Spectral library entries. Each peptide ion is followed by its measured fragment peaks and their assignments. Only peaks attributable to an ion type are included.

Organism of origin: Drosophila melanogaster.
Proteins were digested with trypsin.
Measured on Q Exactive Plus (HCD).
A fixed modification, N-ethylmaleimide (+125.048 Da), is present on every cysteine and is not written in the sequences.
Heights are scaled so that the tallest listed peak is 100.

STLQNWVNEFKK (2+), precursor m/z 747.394
120.08	32	Imm-F
129.10	100	y(1)-18
130.09	24	y(1)-17
147.11	51	y(1)
159.09	13	Imm-W
161.09	18	a(2)
171.08	22	b(2)-18
187.14	39	internal TL-28
189.09	45	b(2)
215.14	12	internal TL
242.15	30	internal LQ
275.21	17	y(2)
284.16	54	b(3)-18
302.17	11	b(3)
422.28	19	y(3)
430.23	18	b(4)
587.81	17	y(9)-18(2+)
588.30	26	y(9)-17(2+)
596.81	15	y(9)(2+)
653.35	25	y(10)(2+)
665.36	31	y(5)
738.39	11	p-18(2+)
738.88	22	p-17(2+)
764.43	36	y(6)
950.51	38	y(7)
1047.53	16	y(8)-17
1064.55	72	y(8)
1175.59	13	y(9)-17
1192.61	37	y(9)
1305.70	13	y(10)
P(correct): 99%